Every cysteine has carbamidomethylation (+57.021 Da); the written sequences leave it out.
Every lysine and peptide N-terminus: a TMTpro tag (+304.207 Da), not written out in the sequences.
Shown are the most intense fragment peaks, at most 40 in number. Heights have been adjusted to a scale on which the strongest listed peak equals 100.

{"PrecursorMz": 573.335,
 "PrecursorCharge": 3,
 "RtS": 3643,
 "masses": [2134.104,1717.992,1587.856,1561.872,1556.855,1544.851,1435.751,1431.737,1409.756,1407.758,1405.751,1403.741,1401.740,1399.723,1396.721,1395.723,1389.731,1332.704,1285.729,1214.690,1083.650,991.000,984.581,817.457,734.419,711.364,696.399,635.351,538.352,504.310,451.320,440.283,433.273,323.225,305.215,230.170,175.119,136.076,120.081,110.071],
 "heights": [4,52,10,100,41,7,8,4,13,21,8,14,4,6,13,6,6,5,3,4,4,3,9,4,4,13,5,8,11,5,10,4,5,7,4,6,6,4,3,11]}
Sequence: LRCTFTSPK (about even, 50%); something unlisted (about even, 50%)
Peak identities: imm(F) 120.081; tag ion 305.215; y1 451.320; b3 734.419; b4-18 817.457; y6 984.581; prec 1717.992

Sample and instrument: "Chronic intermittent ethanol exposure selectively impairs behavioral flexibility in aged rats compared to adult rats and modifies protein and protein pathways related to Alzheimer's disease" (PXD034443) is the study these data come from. This sample is of Rattus norvegicus origin. Sample details: material: hippocampus; time: young adult (8 weeks old at start); tmt mix: ethanol gavage and water gavage rats; fraction: 2. Digest: trypsin. Tandem mass spectra were obtained on Q Exactive HF.